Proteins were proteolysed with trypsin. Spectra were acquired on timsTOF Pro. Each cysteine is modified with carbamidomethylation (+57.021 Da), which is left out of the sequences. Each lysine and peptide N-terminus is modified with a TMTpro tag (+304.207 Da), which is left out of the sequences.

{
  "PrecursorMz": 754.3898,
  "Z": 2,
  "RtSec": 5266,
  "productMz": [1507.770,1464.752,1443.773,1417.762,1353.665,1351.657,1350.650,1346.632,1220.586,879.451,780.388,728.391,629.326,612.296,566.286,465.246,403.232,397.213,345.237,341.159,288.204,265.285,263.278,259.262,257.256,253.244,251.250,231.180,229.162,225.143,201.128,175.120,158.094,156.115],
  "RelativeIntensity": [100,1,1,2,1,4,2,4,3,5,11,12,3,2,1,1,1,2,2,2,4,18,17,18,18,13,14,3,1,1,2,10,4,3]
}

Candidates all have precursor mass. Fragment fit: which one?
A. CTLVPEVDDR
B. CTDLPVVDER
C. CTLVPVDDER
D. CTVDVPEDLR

Chosen: D (CTVDVPEDLR).

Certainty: 99%
Ions assigned: 158.094: y1-NH3+ | 175.120: y1+ | 288.204: y2+ | 403.232: y3+ | 465.246: b1+ | 566.286: b2+ | 612.296: y5-NH3+ | 629.326: y5+ | 728.391: y6+ | 780.388: b4+ | 879.451: b5+ | 1220.586: b8+ | 1507.770: precursor+